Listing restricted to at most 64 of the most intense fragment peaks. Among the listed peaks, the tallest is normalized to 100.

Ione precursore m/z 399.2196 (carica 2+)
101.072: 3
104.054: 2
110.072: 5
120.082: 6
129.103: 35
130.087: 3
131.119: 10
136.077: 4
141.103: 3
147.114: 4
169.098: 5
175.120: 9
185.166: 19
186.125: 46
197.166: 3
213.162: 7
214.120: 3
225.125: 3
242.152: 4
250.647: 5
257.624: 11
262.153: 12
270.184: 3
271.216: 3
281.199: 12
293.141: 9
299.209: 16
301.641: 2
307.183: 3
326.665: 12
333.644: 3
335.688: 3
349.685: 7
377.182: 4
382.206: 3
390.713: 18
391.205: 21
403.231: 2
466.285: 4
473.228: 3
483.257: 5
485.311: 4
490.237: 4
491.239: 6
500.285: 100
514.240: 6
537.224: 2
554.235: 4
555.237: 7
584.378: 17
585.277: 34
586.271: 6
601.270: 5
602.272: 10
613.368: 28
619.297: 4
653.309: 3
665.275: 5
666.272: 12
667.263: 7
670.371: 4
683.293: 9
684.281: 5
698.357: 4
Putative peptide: VIAHDSR (prob. 99%)
Chemical formula: C33H56N12O11
Calculated mass: 796.4192 Da
Precursor mass error: +6.9 ppm
Intensity explained: 20%
Bond coverage: 6 of 6
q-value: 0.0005
Source protein: Phosphoglucomutase (DEACI_2489, A0A8S0X5N7)
Residues: 87-93
Organism: Acididesulfobacillus acetoxydans
Peptide ends: one end was not made by the enzyme
Order not shown by the fragments: none
Marked peaks: H immonium (110.072), y1 (175.120), a2 (185.166), b2 (213.162), y4++ (257.624), y2 (262.153), y5++ (293.141), y6++ (349.685), y3 (377.182), y4 (514.240), y5 (585.277), y6 (698.357)

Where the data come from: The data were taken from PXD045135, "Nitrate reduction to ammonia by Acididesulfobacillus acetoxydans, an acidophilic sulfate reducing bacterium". Species: Acididesulfobacillus acetoxydans. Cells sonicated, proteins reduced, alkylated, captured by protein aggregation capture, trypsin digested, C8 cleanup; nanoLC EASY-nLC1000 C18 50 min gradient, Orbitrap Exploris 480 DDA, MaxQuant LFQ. Recorded for this sample: strain: DSM 29876; material: cells; medium: anoxic basal medium with glycerol and yeast extract; time: mid-exponential phase; treatment: nitrate as electron acceptor (20 mM nitrate). The proteins underwent trypsin digestion. Run on Orbitrap Exploris 480, fragmented with HCD.